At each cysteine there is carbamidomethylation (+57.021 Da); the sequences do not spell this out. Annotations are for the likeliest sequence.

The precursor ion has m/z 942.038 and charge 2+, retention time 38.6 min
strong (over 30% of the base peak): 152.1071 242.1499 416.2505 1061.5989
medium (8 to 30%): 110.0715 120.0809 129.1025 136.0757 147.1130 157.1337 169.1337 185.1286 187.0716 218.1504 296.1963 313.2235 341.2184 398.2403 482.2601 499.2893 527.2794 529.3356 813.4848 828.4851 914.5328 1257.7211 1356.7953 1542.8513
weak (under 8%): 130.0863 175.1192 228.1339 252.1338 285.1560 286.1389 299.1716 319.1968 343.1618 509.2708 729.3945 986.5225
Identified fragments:
m/z 416.2505: y4+
m/z 242.1499: b3+
m/z 1061.5989: y10+
m/z 129.1025: y1-H2O+
m/z 1257.7211: y11+
m/z 529.3356: y5+
m/z 914.5328: y9+
m/z 185.1286: b2+
m/z 313.2235: a4+
m/z 398.2403: b5+
m/z 813.4848: y8+
m/z 157.1337: a2+
m/z 218.1504: y2+
m/z 296.1963: VK[+68.0262] internal
m/z 1542.8513: y14+
m/z 1356.7953: y12+
m/z 499.2893: a6+
m/z 527.2794: b6+
m/z 482.2601: GEVK[+68.0262] internal
m/z 147.1130: y1+
m/z 187.0716: GE internal
m/z 341.2184: b4+
m/z 120.0809: immonium F
m/z 286.1389: VGE internal
m/z 228.1339: QV internal
m/z 319.1968: y3+
m/z 343.1618: GVGE internal
m/z 285.1560: GQV internal
m/z 509.2708: b6-H2O+
m/z 130.0863: y1-NH3+
Peptide matches: {"ALGVGEVK[+68.0262]FTGQVLPTAK": "99%"}
PTMs: crotonylation on K8; Molecular formula: C87H143N21O25; Backbone bonds with an ion: 14 of 17; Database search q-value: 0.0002; Source protein: 3-hydroxydecanoyl-[acyl-carrier-protein] dehydratase (fabA, P0A6Q4); Location: 106-123; Protein's organism: Escherichia coli; Precursor neutral mass: 1882.061 Da; Order taken from the database: A1-L2, G11-V13

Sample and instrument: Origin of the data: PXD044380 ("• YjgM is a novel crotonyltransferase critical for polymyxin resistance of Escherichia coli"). The sample derives from Escherichia coli. Whole-cell protein digested with trypsin; crotonyl-lysine peptides enriched with anti-crotonyl resin; nanoLC on a 15 cm C18 column with a 40 min gradient; NSI Q Exactive Plus MS/MS. Sample conditions: material: whole-cell protein; genotype: wild type; extract: crotonyl-lysine peptide enrichment. Digested with trypsin. Fragmentation used: HCD.